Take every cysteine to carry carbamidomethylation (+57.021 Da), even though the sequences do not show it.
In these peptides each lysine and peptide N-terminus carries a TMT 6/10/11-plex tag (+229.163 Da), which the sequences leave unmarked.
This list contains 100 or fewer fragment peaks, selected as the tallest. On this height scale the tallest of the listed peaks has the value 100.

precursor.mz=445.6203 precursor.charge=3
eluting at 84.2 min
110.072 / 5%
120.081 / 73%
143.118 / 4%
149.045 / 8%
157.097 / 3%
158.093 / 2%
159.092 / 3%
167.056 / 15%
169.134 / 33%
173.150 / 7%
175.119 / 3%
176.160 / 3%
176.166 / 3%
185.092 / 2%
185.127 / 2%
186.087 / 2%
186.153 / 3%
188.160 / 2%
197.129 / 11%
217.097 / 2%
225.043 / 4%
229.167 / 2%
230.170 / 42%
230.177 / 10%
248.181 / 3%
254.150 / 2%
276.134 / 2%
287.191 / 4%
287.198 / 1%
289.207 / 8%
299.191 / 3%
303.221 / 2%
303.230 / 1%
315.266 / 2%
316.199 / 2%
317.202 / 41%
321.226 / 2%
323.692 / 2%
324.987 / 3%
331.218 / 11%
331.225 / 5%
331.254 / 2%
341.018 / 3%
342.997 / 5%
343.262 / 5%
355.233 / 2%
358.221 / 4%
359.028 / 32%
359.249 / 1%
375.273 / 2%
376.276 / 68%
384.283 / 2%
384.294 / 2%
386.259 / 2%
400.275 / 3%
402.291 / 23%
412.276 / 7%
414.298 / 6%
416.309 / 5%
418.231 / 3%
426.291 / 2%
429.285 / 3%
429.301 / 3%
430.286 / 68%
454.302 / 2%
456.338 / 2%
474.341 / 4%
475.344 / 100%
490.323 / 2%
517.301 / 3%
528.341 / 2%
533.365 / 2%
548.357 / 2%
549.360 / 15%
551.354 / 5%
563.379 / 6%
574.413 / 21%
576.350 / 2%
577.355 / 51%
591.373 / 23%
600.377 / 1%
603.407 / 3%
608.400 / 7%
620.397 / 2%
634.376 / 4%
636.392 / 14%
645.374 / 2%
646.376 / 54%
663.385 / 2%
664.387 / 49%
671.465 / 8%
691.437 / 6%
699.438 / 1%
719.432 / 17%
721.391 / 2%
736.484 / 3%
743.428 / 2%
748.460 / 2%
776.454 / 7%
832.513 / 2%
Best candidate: SIFSPVVK, 99%
Modified residues: only the fixed ones | Molecular formula: C58[13C]8H109N11[15N]2O15 | Share of listed intensity explained: 68% | From protein: Myoferlin (MYOF, Q9NZM1) | Position in protein: 1230-1237 | Protein's organism: Homo sapiens | Order not shown by the fragments: none
Interpreted peaks:
| m/z | ion |
|---|---|
| 475.344 | y2 |
| 120.081 | imm(F) |
| 430.286 | b2 |
| 376.276 | y1 |
| 646.376 | b4-H2O |
| 577.355 | b3 |
| 664.387 | b4 |
| 230.170 | intact tag |
| 317.202 | b1 |
| 169.134 | int PV-CO |
| 402.291 | a2 |
| 574.413 | y3 |
| 549.360 | a3 |
| 636.392 | a4 |
| 197.129 | int PV |
| 289.207 | a1 |
| 671.465 | y4 |
| 412.276 | b2-H2O |
| 157.097 | int SP-CO |
| 185.092 | int SP |
| 743.428 | b5-H2O |
| 359.249 | y1-NH3 |

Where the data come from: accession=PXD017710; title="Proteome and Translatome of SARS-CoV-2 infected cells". The biological source of the sample is Homo sapiens. Sample conditions: run type: fraction series; material: cells; fraction: 8. The enzyme used for digestion was trypsin. Instrument = Q Exactive HF; fragmentation = HCD.